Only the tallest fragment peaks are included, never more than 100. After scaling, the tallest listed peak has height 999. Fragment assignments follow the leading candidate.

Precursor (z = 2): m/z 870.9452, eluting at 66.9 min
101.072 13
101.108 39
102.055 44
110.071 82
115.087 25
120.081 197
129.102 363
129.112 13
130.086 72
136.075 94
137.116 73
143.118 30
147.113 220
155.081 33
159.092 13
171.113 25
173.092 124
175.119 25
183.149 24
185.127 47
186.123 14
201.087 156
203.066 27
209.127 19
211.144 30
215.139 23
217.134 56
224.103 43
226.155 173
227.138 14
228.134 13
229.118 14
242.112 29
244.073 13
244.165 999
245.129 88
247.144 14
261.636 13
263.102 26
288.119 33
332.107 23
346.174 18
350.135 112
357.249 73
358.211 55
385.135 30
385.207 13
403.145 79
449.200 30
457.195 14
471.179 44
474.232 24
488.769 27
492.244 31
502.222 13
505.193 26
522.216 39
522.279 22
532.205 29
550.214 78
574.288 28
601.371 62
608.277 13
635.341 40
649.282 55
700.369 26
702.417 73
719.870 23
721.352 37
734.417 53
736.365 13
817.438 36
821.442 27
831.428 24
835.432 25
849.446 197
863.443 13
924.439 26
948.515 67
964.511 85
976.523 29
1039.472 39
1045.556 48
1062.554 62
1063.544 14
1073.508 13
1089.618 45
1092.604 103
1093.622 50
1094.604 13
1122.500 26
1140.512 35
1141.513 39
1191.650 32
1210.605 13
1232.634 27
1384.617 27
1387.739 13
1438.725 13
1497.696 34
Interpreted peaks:
- 101.108: immonium K
- 102.055: immonium E
- 120.081: immonium F
- 129.102: y1-H2O
- 130.086: y1-NH3
- 147.113: y1
- 173.092: a2
- 183.149: internal LP-CO
- 201.087: b2
- 203.066: internal SD
- 211.144: internal LP
- 217.134: internal PF-CO
- 226.155: y2-H2O
- 227.138: y2-NH3
- 244.165: y2
- 245.129: internal PF
- 247.144: internal FV
- 263.102: internal DF
- 288.119: b3
- 332.107: internal ESD
- 346.174: internal TPF
- 350.135: internal SDF
- 357.249: y3
- 358.211: internal PFL
- 385.135: b4-H2O
- 403.145: b4
- 449.200: internal SDFV
- 492.244: internal KFDT
- 522.216: a5
- 532.205: b5-H2O
- 550.214: b5
- 601.371: y5
- 649.282: b6
- 702.417: y6
- 817.438: y7
- 835.432: y14^2+
- 924.439: b8
- 964.511: y8
- 1039.472: b9
- 1092.604: y9
- 1122.500: b10-H2O
- 1140.512: b10
- 1141.513: b10 isotope
Plausible peptides:
1. AESDFVKFDTPFLPK 0.99
Mods: none; Elemental formula: C83H121N17O24; Theoretical neutral mass: 1739.8770 Da; Share of listed intensity explained: 68%; Backbone bonds with an ion: 13 of 14; Source protein: Ribosomal RNA processing protein 1 homolog B (RRP1B, Q14684); Protein positions: 638-652; Precursor neutral mass: 1739.876 Da; Order not fixed by the main ion series: P11-F12

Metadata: Sample origin: Homo sapiens. The study seeks nuclear proteins that bind specifically to nucleosomes carrying H2A lysine 119 monoubiquitination. Immobilised unmodified H2A or H2AK119ub1 mononucleosomes were incubated with SILAC light or heavy 293T nuclear extracts, and the pull-downs were combined and analysed in forward and label-swapped reverse experiments, each in duplicate. Sample details: strain: HEK293T; material: nuclear extract pull-down; extract: mononucleosome pull-down, in-gel digest; bait: H2AK119ub1 mononucleosome and unmodified H2A mononucleosome mixed. Peptides were generated by digestion with trypsin. The instrument was Q Exactive, and the fragmentation method was HCD.